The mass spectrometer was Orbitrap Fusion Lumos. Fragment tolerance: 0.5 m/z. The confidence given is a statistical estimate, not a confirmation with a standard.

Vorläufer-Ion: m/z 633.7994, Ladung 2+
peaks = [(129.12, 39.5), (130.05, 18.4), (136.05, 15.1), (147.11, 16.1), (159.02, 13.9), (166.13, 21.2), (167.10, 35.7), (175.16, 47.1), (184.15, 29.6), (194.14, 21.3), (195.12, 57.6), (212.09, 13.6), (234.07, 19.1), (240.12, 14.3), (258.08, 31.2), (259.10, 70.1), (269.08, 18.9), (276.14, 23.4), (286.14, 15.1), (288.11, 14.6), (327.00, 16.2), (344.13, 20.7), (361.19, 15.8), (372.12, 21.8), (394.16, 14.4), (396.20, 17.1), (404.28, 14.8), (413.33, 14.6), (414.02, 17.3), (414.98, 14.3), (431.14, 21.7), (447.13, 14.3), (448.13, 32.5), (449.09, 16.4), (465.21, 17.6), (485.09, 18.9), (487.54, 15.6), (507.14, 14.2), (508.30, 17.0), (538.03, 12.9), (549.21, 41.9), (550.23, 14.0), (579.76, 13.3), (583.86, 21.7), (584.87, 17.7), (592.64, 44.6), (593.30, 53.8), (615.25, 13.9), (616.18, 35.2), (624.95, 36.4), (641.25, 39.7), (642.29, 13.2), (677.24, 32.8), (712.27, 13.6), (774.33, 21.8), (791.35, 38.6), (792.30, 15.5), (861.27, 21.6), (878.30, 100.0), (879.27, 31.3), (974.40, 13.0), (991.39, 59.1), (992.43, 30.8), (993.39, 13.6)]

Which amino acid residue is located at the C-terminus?
R (arginine).

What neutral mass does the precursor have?
1265.584 Da, obtained as 2 × (m/z − 1.00728).

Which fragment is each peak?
{"immonium W": 159.02, "y_1": 175.16, "b_2-H2O": 258.08, "b_2-NH3": 259.10, "b_2": 276.14, "y_2-NH3": 344.13, "y_2 or a_3": 361.19, "b_3-NH3": 372.12, "y_6++": 396.20, "y_3-NH3": 431.14, "y_3": 448.13, "y_4": 549.21, "y_4 M+1": 550.23, "prec-H2O++": 624.95, "y_5": 677.24, "y_6": 791.35, "y_6 M+1": 792.30, "y_7-NH3": 861.27, "y_7": 878.30, "y_7 M+1": 879.27, "y_8-NH3": 974.40, "y_8": 991.39, "y_8 M+1": 992.43}

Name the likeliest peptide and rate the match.
QM(ox)LSNQTSWR
Confidence: very strong
Other contenders: none in contention

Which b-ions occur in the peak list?
b2.

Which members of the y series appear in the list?
y1, y3, y4, y5, y6, y7 and y8.